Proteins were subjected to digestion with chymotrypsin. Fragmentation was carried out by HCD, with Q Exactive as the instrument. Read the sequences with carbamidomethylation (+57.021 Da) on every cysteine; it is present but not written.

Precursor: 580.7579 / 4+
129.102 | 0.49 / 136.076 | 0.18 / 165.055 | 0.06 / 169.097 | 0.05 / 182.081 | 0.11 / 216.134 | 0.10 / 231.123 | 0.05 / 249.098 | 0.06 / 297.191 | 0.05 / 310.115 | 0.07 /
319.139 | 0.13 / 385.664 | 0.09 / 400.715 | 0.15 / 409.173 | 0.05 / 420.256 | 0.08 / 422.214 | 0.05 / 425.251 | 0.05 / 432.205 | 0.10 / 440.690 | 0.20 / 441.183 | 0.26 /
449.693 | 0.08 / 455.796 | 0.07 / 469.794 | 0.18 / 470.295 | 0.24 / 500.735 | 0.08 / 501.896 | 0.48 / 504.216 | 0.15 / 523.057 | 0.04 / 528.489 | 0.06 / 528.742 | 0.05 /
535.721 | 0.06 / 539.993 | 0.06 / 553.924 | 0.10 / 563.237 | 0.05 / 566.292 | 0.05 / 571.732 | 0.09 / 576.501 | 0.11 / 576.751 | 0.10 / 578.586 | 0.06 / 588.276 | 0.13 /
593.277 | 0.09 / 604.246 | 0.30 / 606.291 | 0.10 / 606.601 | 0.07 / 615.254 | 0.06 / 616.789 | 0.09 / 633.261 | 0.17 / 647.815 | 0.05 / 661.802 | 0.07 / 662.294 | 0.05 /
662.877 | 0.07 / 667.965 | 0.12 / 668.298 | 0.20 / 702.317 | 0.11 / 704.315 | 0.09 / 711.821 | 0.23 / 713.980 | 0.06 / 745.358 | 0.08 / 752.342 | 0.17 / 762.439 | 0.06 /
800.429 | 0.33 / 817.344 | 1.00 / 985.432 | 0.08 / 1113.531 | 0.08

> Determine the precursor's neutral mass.
The neutral mass is 2319.002 Da, from (m/z − 1.00728) × 4.

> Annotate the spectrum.
immonium Y 136.076, internal PA 169.097, y1 182.081, internal PAK 297.191, internal HGD 310.115, y2 319.139, y6++ 385.664, b7++ 409.173, y7-H2O++ 440.690, y7-NH3++ 441.183, y7++ 449.693, y13+++ 501.896, y4 504.216, y9++ 535.721, precursor-NH3++++ 576.501, precursor-NH3++++ 13C 576.751, b5 588.276, y10++ 604.246, y5-H2O 615.254, b11-H2O++ 616.789, y5 633.261, b18+++ 667.965, y11++ 668.298, b6 702.317, b13++ 711.821, y13++ 752.342, b7 817.344, b9 985.432, b10 1113.531

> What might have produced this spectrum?
* SRTNENDPAKHGDQHEGQHY (prob. 99%)

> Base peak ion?
The ion at m/z 817.344 is b7, corresponding to the first 7 residues (SRTNEND), charge 1+.

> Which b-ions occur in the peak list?
b5, b6, b7, b9, b10, b13 and b18.